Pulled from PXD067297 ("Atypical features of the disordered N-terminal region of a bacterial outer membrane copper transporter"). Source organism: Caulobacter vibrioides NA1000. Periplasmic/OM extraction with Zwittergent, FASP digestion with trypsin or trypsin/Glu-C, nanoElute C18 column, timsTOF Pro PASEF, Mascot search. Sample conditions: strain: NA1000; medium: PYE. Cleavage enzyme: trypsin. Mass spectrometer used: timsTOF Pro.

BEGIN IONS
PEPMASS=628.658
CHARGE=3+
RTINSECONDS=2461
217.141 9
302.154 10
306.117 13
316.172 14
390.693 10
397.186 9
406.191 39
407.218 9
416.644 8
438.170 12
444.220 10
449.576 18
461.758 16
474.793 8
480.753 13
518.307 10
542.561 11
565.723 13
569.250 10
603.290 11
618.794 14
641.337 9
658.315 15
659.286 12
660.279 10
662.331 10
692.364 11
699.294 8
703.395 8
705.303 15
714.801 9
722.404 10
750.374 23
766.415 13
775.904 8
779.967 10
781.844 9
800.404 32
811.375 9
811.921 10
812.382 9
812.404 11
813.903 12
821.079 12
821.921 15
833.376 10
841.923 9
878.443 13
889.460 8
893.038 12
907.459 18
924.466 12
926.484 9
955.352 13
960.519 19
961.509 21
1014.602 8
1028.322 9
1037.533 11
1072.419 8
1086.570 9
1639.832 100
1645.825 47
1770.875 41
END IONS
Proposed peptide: LMAADAHTIPLFPETEK (confidence 0.90)
Calculated monoisotopic mass: 1882.9499 Da; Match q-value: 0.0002; Protein: GPH-family phosphatase (CCNA_01715, A0A0H3C789); Taxon: Caulobacter vibrioides
Assigned peaks: 603.29 [y5] | 302.15 [y5(2+)] | 750.37 [y6] | 960.52 [y8] | 480.75 [y8(2+)] | 1639.83 [y15] | 1770.88 [y16] | 316.17 [b3] | 811.38 [b8] | 406.19 [b8(2+)] | 924.47 [b9] | 641.34 [b12(2+)] | 775.90 [y14-H2O(2+)] | 811.92 [y15-NH3(2+)] | 397.19 [b8-H2O(2+)] | 217.14 [a2] | 812.38 [b8 M+1]